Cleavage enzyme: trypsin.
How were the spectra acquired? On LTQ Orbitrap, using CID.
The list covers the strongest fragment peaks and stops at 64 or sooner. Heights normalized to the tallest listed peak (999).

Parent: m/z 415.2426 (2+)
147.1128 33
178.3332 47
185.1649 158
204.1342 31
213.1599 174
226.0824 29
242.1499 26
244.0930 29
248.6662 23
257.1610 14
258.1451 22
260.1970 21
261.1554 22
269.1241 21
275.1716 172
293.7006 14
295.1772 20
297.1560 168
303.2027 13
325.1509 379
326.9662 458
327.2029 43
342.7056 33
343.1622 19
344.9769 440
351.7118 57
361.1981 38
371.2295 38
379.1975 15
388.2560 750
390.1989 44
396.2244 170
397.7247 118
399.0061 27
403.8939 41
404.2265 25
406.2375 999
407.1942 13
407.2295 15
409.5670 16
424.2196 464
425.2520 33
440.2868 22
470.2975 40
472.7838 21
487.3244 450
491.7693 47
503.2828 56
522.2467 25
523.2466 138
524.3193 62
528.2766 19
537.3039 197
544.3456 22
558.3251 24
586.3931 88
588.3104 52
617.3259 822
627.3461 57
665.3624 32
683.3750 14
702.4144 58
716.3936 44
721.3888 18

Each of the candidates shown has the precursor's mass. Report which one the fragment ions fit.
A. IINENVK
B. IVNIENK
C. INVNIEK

B: IVNIENK. b and y ions that find a matching peak: 3 for A, 10 for B and 5 for C.

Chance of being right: 0.90
Fragment annotation: 147.1128 y1; 185.1649 a2; 213.1599 b2; 261.1554 y2; 327.2029 b3; 390.1989 y3; 406.2375 parent-H2O^2+; 440.2868 b4; 503.2828 y4; 617.3259 y5; 665.3624 b6-H2O; 683.3750 b6; 716.3936 y6